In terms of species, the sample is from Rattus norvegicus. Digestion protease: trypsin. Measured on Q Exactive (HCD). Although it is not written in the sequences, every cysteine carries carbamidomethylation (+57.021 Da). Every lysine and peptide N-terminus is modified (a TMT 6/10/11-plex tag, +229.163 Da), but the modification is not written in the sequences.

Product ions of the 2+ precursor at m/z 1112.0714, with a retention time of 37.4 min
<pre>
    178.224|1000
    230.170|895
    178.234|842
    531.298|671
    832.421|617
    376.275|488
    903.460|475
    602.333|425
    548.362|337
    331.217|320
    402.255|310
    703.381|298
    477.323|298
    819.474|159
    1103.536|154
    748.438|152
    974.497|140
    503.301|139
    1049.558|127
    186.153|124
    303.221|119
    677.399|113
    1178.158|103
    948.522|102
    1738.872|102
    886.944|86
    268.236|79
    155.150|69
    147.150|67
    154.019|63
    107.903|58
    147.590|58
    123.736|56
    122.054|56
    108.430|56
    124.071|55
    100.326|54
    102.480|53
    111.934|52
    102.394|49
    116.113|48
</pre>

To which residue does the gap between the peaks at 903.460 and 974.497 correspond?
The separation is 71.037, consistent with alanine (A) at residue mass 71.037.

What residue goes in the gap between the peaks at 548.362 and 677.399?
Measured gap 129.037 versus residue mass 129.043: a match to glutamate (E).

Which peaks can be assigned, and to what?
tag ion 230.17
a1+ 303.22
b1+ 331.22
y1+ 376.28
b2+ 402.26
y2+ 477.32
a3+ 503.30
b3+ 531.30
y3+ 548.36
b4+ 602.33
y4+ 677.40
b5+ 703.38
y5+ 748.44
y6+ 819.47
b6+ 832.42
b7+ 903.46
y7+ 948.52
b8+ 974.50
y8+ 1049.56
b9+ 1103.54

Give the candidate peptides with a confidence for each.
TAEATEAAEATEAAEATK - 0.99

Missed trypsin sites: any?
No missed cleavages.

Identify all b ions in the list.
b1, b2, b3, b4, b5, b6, b7, b8 and b9.

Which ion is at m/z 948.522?
Assignment for m/z 948.522: y7+, i.e. the last 7 residues (EAAEATK), charge 1+.